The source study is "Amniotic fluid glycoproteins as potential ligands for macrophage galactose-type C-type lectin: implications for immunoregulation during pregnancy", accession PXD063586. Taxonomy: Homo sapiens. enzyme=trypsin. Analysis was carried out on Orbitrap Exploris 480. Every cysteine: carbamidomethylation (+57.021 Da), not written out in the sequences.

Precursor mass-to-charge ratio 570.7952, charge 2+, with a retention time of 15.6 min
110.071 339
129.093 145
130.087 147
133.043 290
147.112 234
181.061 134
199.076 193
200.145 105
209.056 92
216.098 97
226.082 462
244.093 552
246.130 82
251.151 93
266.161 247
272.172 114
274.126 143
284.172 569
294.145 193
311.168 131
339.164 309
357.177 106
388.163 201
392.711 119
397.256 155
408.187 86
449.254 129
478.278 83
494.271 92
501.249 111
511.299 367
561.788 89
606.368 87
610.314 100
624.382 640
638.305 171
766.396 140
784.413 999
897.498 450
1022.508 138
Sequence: ENLCLNLHK - very high
PTMs: only the fixed ones
Molecular formula: C48H81N15O15S
Error: +0.1 ppm
Intensity explained: 77%
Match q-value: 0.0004
Protein match: Apolipoprotein B-100 (APOB, P04114)
Position in protein: 4350-4358
Organism: Homo sapiens
Residues whose order the peaks leave open: E1-N2
Fragment matches: 110.071: immonium H; 130.087: y(1)-NH3; 133.043: immonium C(cam); 147.112: y(1); 216.098: a(2); 226.082: b(2)-H2O; 244.093: b(2); 251.151: int(LH); 266.161: y(2)-H2O; 284.172: y(2); 339.164: b(3)-H2O; 357.177: b(3); 388.163: int(NLC); 392.711: y(6)(2+); 397.256: y(3); 449.254: y(7)(2+); 478.278: int(LNLH); 494.271: y(4)-NH3; 501.249: int(NLCL); 511.299: y(4); 561.788: p-H2O(2+); 624.382: y(5); 784.413: y(6); 897.498: y(7)